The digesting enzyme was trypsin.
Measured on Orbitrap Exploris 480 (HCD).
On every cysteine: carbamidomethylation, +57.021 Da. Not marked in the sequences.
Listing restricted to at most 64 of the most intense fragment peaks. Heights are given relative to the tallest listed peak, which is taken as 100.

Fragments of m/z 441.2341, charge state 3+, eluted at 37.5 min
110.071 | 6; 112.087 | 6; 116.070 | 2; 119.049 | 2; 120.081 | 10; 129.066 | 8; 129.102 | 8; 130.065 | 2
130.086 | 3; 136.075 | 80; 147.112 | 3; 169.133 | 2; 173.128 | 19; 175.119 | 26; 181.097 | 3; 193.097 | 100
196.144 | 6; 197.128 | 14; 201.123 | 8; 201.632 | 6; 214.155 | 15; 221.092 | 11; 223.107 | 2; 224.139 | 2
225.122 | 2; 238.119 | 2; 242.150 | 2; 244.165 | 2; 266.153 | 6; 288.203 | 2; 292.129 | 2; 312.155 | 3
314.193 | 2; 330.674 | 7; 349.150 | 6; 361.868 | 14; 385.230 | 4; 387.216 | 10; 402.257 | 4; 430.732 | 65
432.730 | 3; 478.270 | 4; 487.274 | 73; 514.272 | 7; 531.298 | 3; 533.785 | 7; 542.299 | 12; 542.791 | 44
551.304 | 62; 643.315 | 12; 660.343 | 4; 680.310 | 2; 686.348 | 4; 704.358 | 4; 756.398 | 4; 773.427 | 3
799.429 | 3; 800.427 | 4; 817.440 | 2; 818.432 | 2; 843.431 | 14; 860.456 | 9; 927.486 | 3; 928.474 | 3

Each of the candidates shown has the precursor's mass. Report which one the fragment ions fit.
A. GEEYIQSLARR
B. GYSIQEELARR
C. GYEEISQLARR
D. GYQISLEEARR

Final answer: D, GYQISLEEARR. b and y ions matched in the spectrum: 3 for A, 7 for B, 5 for C and 15 for D.

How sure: 0.99
Peak identities: immonium R-NH3 (112.087), immonium Y (136.075), int IS-CO (173.128), y1 (175.119), a2 (193.097), int IS (201.123), y3 2+ (201.632), int QI-CO (214.155), b2 (221.092), int QI (242.150), y4 2+ (266.153), int YQ (292.129), y2-NH3 (314.193), y5 2+ (330.674), b3 (349.150), y3-NH3 (385.230), y6 2+ (387.216), y3 (402.257), y7 2+ (430.732), y8-H2O 2+ (478.270), y8 2+ (487.274), y4-NH3 (514.272), y4 (531.298), y9-H2O 2+ (542.299), y9-NH3 2+ (542.791), y9 2+ (551.304), y5-NH3 (643.315), y5 (660.343), y6-NH3 (756.398), y6 (773.427), y7-NH3 (843.431), y7 (860.456)